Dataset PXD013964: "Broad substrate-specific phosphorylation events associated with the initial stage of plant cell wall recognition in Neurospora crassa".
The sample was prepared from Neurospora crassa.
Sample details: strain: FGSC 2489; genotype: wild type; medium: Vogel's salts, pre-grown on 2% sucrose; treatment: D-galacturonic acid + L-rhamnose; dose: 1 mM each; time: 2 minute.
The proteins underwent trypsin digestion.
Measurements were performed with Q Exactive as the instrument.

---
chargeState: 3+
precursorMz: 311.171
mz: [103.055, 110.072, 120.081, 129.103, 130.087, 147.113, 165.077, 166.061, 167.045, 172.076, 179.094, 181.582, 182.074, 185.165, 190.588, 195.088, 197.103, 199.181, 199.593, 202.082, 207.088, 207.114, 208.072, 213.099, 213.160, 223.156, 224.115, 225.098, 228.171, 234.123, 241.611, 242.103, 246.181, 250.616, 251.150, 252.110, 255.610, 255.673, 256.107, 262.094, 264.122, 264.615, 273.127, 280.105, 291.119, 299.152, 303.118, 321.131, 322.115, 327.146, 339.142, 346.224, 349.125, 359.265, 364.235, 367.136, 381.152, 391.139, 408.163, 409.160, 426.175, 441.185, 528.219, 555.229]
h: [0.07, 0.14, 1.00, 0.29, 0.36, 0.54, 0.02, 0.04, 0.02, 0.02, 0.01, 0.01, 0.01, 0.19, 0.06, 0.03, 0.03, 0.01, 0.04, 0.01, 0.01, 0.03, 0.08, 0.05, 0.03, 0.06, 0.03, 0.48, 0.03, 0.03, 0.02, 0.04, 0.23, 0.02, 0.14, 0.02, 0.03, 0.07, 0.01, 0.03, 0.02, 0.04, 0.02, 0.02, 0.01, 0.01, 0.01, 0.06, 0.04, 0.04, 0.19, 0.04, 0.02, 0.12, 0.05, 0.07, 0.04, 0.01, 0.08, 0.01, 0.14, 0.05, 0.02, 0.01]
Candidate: SHNSFLVK - secure, 99%
Formula: C42H66N12O12 | Explained intensity: 74% | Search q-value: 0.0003 | Source protein: Ribosomal eL28/Mak16 domain-containing protein (NCU06210, Q7SBB3) | Species: Neurospora crassa | Stretches of unproven order: S1-H2
Matched peaks: immonium F = 120.08; y1 = 147.11; b2 = 225.10; y1-NH3 = 130.09; y1-H2O = 129.10; y2 = 246.18; internal-LV-CO = 185.17; b3 = 339.14; b4 = 426.18; immonium H = 110.07; y3 = 359.27; b4-H2O = 408.16; b3-H2O = 321.13; b3-NH3 = 322.12; y2-H2O = 228.17; internal-HN-CO = 224.12; internal-LV = 213.16; a2 = 197.10; internal-HN = 252.11; internal-NS = 202.08; b2-H2O = 207.09; b5-H2O = 555.23